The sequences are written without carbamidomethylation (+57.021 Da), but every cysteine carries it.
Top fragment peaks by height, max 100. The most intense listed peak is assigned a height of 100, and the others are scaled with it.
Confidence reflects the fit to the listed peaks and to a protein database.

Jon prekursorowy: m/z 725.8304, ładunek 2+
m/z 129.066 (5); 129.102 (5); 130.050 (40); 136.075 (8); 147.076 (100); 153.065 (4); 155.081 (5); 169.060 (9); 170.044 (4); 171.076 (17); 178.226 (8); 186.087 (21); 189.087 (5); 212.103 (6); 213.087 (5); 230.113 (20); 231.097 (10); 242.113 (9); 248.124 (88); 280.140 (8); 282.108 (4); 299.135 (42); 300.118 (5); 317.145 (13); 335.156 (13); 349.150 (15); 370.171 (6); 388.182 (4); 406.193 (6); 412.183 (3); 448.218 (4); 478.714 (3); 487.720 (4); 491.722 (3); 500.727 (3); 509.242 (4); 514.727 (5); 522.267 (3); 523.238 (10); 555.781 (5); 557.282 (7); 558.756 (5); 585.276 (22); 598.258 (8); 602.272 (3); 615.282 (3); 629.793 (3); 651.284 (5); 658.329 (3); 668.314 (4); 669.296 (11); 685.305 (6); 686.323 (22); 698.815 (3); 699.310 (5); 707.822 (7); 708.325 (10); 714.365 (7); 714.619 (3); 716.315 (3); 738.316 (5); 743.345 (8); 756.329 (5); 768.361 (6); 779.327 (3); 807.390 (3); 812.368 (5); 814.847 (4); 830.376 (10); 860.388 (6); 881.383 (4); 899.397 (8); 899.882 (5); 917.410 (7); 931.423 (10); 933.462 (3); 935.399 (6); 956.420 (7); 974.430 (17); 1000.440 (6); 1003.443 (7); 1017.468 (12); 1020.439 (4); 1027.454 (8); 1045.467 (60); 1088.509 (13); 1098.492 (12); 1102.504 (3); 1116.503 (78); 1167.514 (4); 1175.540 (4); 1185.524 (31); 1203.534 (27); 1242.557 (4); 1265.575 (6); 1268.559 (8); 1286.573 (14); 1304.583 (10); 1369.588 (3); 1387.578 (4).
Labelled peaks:
ion	m/z
y1 +Q	147.076
y2 +T	248.124
y3 +S	335.156
y4 +A	406.193
y11	1003.443
y12 +V	1102.504
y13 +Y	1265.575
b2 +GQ	186.087
b3 +Y	349.150
b4 +V	448.218
b5 +H	585.276
b6 +T	686.323
b7 +G	743.345
b8 +S	830.376
b9 +S	917.410
b10 +G	974.430
b10^2	487.720
b11 +A	1045.467
b11^2	523.238
b12 +A	1116.503
b12^2	558.756
b13 +S	1203.534
b13^2	602.272
b14 +T	1304.583
y1-18	129.066
y1-17	130.050
y2-18	230.113
y2-17	231.097
y3-18	317.145
y4-18	388.182
b2-17	169.060
b6-18	668.314
b6-17	669.296
b8-18	812.368
b9-18	899.397
b10-18	956.420
b10-18^2	478.714
b11-18	1027.454
b11-17^2	514.727
b12-18	1098.492
b13-18	1185.524
b14-18	1286.573
a5	557.282
a6	658.329
a11	1017.468
a12	1088.509
a13	1175.540
internal ST-18	171.076
internal ST	189.087
Y immonium	136.075
What it could be:
#1 GQYVHTGSSGAASTQ	almost certain, 99%
Modifications: none | Theoretical neutral mass: 1449.6484 Da | Intensity explained: 74% | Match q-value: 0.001 | Taxon: Homo sapiens | Specificity: one end was not made by the enzyme

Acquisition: Organism of origin: Homo sapiens. Protease used: trypsin. Run on Orbitrap Fusion Lumos, fragmented with HCD.